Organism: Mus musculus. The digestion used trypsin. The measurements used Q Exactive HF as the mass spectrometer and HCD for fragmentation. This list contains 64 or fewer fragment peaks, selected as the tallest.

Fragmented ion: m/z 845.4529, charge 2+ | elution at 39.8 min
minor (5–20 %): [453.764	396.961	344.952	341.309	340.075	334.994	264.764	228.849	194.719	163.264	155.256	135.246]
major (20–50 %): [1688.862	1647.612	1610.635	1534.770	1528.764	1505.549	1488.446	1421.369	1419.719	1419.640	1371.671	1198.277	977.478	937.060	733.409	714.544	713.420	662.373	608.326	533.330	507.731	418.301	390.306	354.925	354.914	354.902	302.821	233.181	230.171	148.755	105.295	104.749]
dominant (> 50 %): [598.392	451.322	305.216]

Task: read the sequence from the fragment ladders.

The neutral mass of the precursor (m/z 845.4529, 2+) is 1688.891 Da.

We read the y series from the C-terminus, starting from water plus a proton (19.018):
y1 451.322: +432.304 = K(+304.21)
y2 598.392: +147.070 = F
y3 713.420: +115.028 = D
Delta (MH+ - last y): 976.48 = an unresolved gap

Reading the b ions from the N-terminus, with a proton (1.007) as the start:
b1 418.301: +417.294 = L/I with the terminal +304.21
b2 533.330: +115.029 = D
b3 662.373: +129.043 = E
b4 733.409: +71.036 = A
b6 977.478: +244.069 = maybe D + E, or M(+15.99) + P; order not shown
MH+ minus water minus the last b ion: 694.41 = an unresolved gap

Together the steps give [TMTpro]-LDEA{244.069}DFK[TMTpro], with each open stretch written as its mass. Any L could be I.

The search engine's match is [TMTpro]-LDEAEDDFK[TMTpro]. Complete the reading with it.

The gap of 244.069 is ED, calculated 244.070.
The whole peptide comes to 1688.875 Da, against 1688.891 measured.

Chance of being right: 99%
Fragment matches: y1 451.322, y2 598.392, y3 713.420, b1 418.301, b2 533.330, b3 662.373, b4 733.409, b6 977.478, a1 390.306, intact tag 305.216